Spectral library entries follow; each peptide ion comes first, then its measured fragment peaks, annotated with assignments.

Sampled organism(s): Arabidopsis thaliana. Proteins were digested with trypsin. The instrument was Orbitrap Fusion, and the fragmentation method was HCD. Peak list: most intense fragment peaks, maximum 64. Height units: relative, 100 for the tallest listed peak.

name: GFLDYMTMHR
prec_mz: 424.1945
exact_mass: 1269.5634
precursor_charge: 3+
peak_mz: [87.099, 102.055, 104.053, 110.071, 120.081, 120.091, 136.076, 155.093, 157.133, 158.092, 175.119, 175.136, 177.102, 181.629, 183.113, 185.129, 191.118, 199.181, 201.123, 205.098, 217.097, 219.113, 227.176, 229.118, 233.094, 233.165, 235.108, 251.102, 252.146, 263.103, 267.116, 269.108, 271.177, 279.097, 288.203, 295.115, 295.151, 312.178, 334.140, 338.158, 366.250, 370.153, 376.187, 384.260, 392.183, 401.287, 401.592, 426.194, 443.218, 447.225, 499.288, 516.314, 527.239, 544.266, 646.357, 657.295, 658.288, 659.283, 663.382, 664.257, 675.306, 734.418, 838.367, 953.393]
abundance: [3, 2, 3, 6, 100, 2, 33, 2, 51, 4, 39, 2, 61, 3, 5, 25, 5, 3, 7, 7, 2, 10, 2, 11, 3, 3, 4, 25, 4, 7, 5, 2, 8, 7, 6, 2, 5, 8, 6, 3, 2, 2, 9, 4, 3, 49, 2, 2, 12, 3, 3, 37, 2, 36, 4, 3, 3, 2, 99, 2, 26, 59, 10, 9]
annotation: [null, null, "imm(M)", "imm(H)", "imm(F)", null, "imm(Y)", null, null, "y1-NH3", "y1", null, "a2", null, null, null, null, null, "LD-CO internal", "b2", null, null, null, "LD internal", "MT internal", null, null, "DY-CO internal", null, null, null, "MH internal", null, "DY internal", null, null, "y2-NH3", "y2", null, "y5(2+)", null, "TMH internal", "FLD internal", null, "LDY internal", null, null, "y3-NH3", "y3", null, null, null, "y4-NH3", "y4", null, "y5-H2O", null, null, null, null, "y5", null, "y6", "y7"]
Match confidence: confident

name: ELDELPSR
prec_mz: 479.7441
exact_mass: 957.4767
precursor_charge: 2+
peak_mz: [79.593, 84.044, 84.081, 86.096, 88.039, 99.570, 102.054, 112.087, 115.086, 120.080, 125.927, 129.065, 129.101, 141.065, 154.612, 170.117, 175.118, 180.105, 181.622, 183.112, 185.055, 197.128, 215.115, 215.139, 216.098, 217.082, 223.464, 225.123, 229.117, 243.134, 244.090, 245.076, 245.120, 262.150, 299.172, 311.184, 312.155, 325.147, 340.150, 341.192, 342.176, 358.161, 359.203, 395.012, 430.270, 441.197, 451.183, 469.192, 471.330, 472.287, 502.338, 512.746, 545.269, 563.281, 583.319, 601.329, 603.379, 611.134, 611.804, 660.293, 698.349, 716.356, 773.381]
abundance: [2, 6, 3, 21, 7, 2, 15, 2, 2, 2, 2, 6, 2, 5, 2, 3, 19, 5, 5, 4, 4, 37, 3, 52, 3, 5, 2, 17, 3, 4, 2, 44, 3, 2, 2, 4, 4, 2, 22, 4, 15, 4, 100, 2, 3, 2, 4, 5, 2, 41, 2, 2, 3, 6, 8, 35, 5, 2, 19, 3, 3, 62, 2]
annotation: [null, "imm(E-H2O)", null, "imm(L/I)", "imm(D)", null, "a1", "imm(R-NH3)", null, null, null, null, null, null, null, null, "y1", null, null, null, null, null, null, "a2", null, "DE-CO internal", null, "b2-H2O", "LD internal", "b2", null, "DE internal", null, "y2", null, null, null, null, "b3-H2O", "y3-H2O", "y3-NH3", "b3", "y3", null, null, null, null, "b4-H2O", null, "y4", null, null, null, null, "y5-H2O", "y5", null, null, null, null, "y6-H2O", "y6", null]
Match confidence: confident

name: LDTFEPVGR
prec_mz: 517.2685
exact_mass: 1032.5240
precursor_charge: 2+
peak_mz: [84.044, 86.096, 86.102, 101.071, 110.071, 120.081, 129.103, 136.076, 157.133, 169.133, 172.071, 173.129, 175.119, 181.632, 183.113, 197.129, 201.123, 203.118, 214.635, 215.114, 217.082, 221.129, 229.092, 229.118, 231.113, 232.140, 235.144, 249.123, 271.142, 277.119, 286.141, 312.156, 318.144, 330.166, 346.140, 360.157, 368.229, 378.166, 394.209, 410.251, 411.236, 413.218, 428.262, 431.229, 449.239, 451.722, 459.223, 475.183, 499.283, 500.270, 508.266, 539.294, 557.304, 560.777, 704.372, 704.510, 718.391, 761.396, 764.394, 771.395, 787.412, 805.420, 902.436, 920.447]
abundance: [3, 39, 2, 2, 2, 11, 2, 3, 2, 2, 2, 5, 8, 4, 9, 3, 18, 2, 4, 2, 4, 22, 2, 29, 4, 5, 2, 12, 2, 6, 2, 9, 3, 11, 5, 3, 2, 4, 3, 2, 6, 2, 100, 6, 2, 8, 3, 2, 2, 2, 2, 9, 45, 2, 35, 2, 4, 2, 4, 2, 2, 42, 8, 21]
annotation: ["imm(E-H2O)", "imm(L/I)", null, null, null, "imm(F)", null, null, null, "PV-CO internal", null, null, "y1", null, null, "PV internal", "a2", null, "y4(2+)", "y2-NH3", "DT internal", "TF-CO internal", null, "b2", "TF-H2O internal", "y2", null, "TF internal", null, "FE internal", null, "b3-H2O", null, "b3", null, "TFE-H2O internal", null, "TFE internal", "y7-H2O(2+)", "y4-H2O", "y4-NH3", null, "y4", null, null, "y8-H2O(2+)", "b4-H2O", null, null, null, "precursor-H2O(2+)", "y5-H2O", "y5", null, "y6", null, null, null, null, null, "y7-H2O", "y7", "y8-H2O", "y8"]
Match confidence: confident

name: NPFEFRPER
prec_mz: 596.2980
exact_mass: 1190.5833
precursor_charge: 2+
peak_mz: [86.096, 110.071, 112.086, 120.080, 129.102, 136.075, 147.113, 159.091, 175.118, 181.628, 184.107, 195.076, 212.102, 217.133, 229.154, 244.165, 245.127, 255.113, 276.168, 283.108, 325.118, 341.161, 342.144, 352.695, 359.170, 374.170, 384.190, 401.213, 408.207, 466.246, 488.211, 490.751, 530.272, 530.763, 539.277, 539.771, 540.288, 566.775, 570.758, 578.287, 578.778, 579.274, 587.285, 587.785, 677.336, 687.356, 704.382, 773.396, 784.417, 785.417, 791.392, 798.390, 816.397, 833.435, 842.406, 916.460, 920.468, 945.466, 963.470, 973.491, 980.494, 989.482, 1017.477, 1035.491]
abundance: [9, 5, 4, 15, 20, 13, 4, 4, 46, 6, 7, 4, 8, 9, 6, 8, 4, 4, 7, 5, 5, 9, 8, 24, 7, 5, 6, 24, 4, 5, 4, 10, 5, 22, 37, 4, 8, 5, 10, 6, 8, 16, 33, 100, 4, 18, 10, 8, 4, 6, 10, 5, 24, 7, 6, 4, 5, 4, 15, 7, 4, 9, 17, 9]
annotation: [null, null, "imm(R-NH3)", "imm(F)", null, null, null, null, "y1", null, "a2", "b2-NH3", "b2", "PF-CO internal", null, null, "PF internal", null, null, null, null, "b3-H2O", "b3-NH3", "y5(2+)", "b3", "PFE internal", "y3-NH3", "y3", "y6-H2O(2+)", null, "b4", "y7(2+)", "y8-H2O(2+)", "y8-NH3(2+)", "y8(2+)", null, "y4-NH3", null, null, null, null, null, null, "precursor-NH3(2+)", "PFEFR internal", "y5-NH3", "y5", null, null, null, null, null, "y6-NH3", null, null, null, null, null, "y7-NH3", null, "y7", "a8", "b8", null]
Match confidence: confident

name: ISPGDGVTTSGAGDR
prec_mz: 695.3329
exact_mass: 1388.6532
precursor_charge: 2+
peak_mz: [110.071, 129.102, 132.134, 141.065, 147.044, 155.081, 157.096, 173.128, 175.119, 181.629, 185.092, 201.123, 226.186, 244.642, 270.109, 272.124, 301.148, 327.130, 347.164, 357.139, 380.196, 398.205, 426.199, 429.628, 475.227, 499.249, 509.237, 513.228, 527.249, 562.260, 577.264, 586.271, 595.277, 629.784, 638.793, 663.306, 746.356, 764.354, 778.050, 863.425, 920.247, 920.445, 1015.445, 1035.476, 1092.492, 1189.547, 1225.027, 1311.666, 1388.407]
abundance: [1, 1, 1, 1, 2, 5, 2, 5, 8, 4, 2, 4, 1, 2, 13, 2, 1, 10, 1, 2, 2, 13, 11, 1, 5, 2, 2, 2, 2, 9, 2, 10, 100, 2, 11, 15, 2, 50, 1, 6, 2, 15, 2, 8, 15, 13, 2, 2, 2]
annotation: [null, "GV-CO internal", null, null, null, "PG internal", "GV internal", "a2", "y1", null, "SP internal", "b2", null, null, "PGD internal", "DGV internal", null, "PGDG internal", "y3", "SPGD internal", null, null, "PGDGV internal", null, "y5", "a6", "b6-H2O", null, "b6", "y6", null, "y13-H2O(2+)", "y13(2+)", "y14-H2O(2+)", "y14(2+)", "y7", null, "y8", null, "y9", null, "y10", null, "y11", "y12", "y13", null, null, null]
Match confidence: confident